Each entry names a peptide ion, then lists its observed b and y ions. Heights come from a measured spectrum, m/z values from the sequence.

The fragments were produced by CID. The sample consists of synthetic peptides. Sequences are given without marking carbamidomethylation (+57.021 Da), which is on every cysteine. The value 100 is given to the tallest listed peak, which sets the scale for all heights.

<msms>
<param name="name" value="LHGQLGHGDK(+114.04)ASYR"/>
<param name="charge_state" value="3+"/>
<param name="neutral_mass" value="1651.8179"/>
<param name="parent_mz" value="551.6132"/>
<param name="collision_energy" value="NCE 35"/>
<mz_values>175.119 251.150 308.172 338.182 369.698 372.201 400.712 425.214 427.212 436.230 455.723 458.225 496.251 524.252 579.294 606.336 609.305 614.813 658.329 673.334 701.845 738.389 739.860 743.395 770.374 853.416 910.438</mz_values>
<intensity_values>1 24 2 1 2 3 2 5 1 2 4 5 4 7 2 7 6 5 1 2 100 5 3 3 4 1 7</intensity_values>
<ann>"y1" "b2" "b3" "y2" "y5++" "b7++" "b8++" "y3" "y6++" "b4" "y7++" "b9++" "y4" "y8++" "b10++" "b6" "y10++" "b11++" "b12++" "y11++" "y12++" "y5" "b13++" "b7" "y13++" "y6" "y7"</ann>
</msms>

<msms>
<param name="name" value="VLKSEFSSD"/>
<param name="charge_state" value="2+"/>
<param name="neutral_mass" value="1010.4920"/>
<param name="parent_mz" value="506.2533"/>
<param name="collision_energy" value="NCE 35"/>
<mz_values>213.160 221.077 308.109 341.255 428.287 439.735 455.177 456.719 557.329 671.252 704.398 791.430 799.347 878.462 912.431</mz_values>
<intensity_values>19 13 10 6 6 13 19 26 16 19 23 26 100 10 10</intensity_values>
<ann>"b2" "y2" "y3" "b3" "b4" "b8++" "y4" "y8++" "b5" "y6" "b6" "b7" "y7" "b8" "y8"</ann>
</msms>

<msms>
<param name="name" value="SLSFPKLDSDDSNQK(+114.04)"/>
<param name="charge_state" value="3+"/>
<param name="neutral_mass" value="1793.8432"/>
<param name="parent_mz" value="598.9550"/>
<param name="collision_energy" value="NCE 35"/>
<mz_values>201.123 261.156 288.155 389.214 503.257 545.774 590.289 680.821 703.825 705.316 754.355 767.855 797.871</mz_values>
<intensity_values>6 3 1 2 1 1 2 10 1 2 4 6 100</intensity_values>
<ann>"b2" "y1" "b3" "y2" "y3" "b10++" "y4" "y11++" "b13++" "y5" "y12++" "b14++" "y13++"</ann>
</msms>

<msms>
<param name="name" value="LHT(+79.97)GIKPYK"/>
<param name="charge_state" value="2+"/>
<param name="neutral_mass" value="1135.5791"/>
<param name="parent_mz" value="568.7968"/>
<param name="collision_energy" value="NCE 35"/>
<mz_values>251.150 268.166 310.176 324.708 353.218 407.229 414.212 432.164 443.725 489.186 495.744 512.255 535.324 602.270 648.408 705.429 730.365 827.418 886.443 990.481</mz_values>
<intensity_values>100 1 6 1 2 63 1 34 1 11 11 60 58 63 4 81 29 1 48 16</intensity_values>
<ann>"b2" "y4++" "y2" "y5++" "y6++" "y3" "b7++" "b3" "y7++" "b4" "b8++" "y8++" "y4" "b5" "y5" "y6" "b6" "b7" "y7" "b8"</ann>
</msms>

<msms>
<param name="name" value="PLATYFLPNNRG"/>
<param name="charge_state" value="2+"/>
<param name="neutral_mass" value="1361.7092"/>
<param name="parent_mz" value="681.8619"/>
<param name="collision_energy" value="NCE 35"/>
<mz_values>211.144 282.181 383.229 460.226 541.275 546.292 557.279 576.793 633.336 644.346 670.363 693.361 806.445 817.432 903.497 980.495 1081.542 1131.583 1152.580</mz_values>
<intensity_values>5 8 7 3 1 14 100 2 2 26 23 11 29 47 2 20 13 2 16</intensity_values>
<ann>"b2" "b3" "b4" "y4" "y9++" "b5" "y5" "y10++" "y11++" "b11++" "y6" "b6" "b7" "y7" "b8" "y8" "y9" "b10" "y10"</ann>
</msms>

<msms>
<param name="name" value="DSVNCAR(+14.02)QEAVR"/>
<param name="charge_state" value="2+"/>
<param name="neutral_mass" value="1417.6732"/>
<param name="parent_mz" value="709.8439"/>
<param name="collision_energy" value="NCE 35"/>
<mz_values>345.224 474.267 502.259 559.280 573.254 576.208 602.326 608.814 652.330 817.362 1074.463 1145.500 1216.621 1244.569</mz_values>
<intensity_values>8 2 2 1 1 1 4 2 100 2 13 2 1 7</intensity_values>
<ann>"y3" "y4" "y8++" "y9++" "b10++" "b5" "y5" "y10++" "y11++" "b7" "b9" "b10" "y10" "b11"</ann>
</msms>

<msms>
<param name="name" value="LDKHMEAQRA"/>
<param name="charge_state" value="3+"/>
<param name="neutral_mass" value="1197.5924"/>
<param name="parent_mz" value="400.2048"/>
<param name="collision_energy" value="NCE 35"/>
<mz_values>179.110 229.118 246.156 313.160 353.171 357.213 374.215 377.681 413.200 421.701 445.252 477.229 485.748 494.272 543.261 574.294 625.313 705.335 842.394</mz_values>
<intensity_values>2 8 2 4 15 4 17 10 4 26 31 10 34 21 100 19 1 6 5</intensity_values>
<ann>"b3++" "b2" "y2" "b5++" "y6++" "b3" "y3" "b6++" "b7++" "y7++" "y4" "b8++" "y8++" "b4" "y9++" "y5" "b5" "y6" "y7"</ann>
</msms>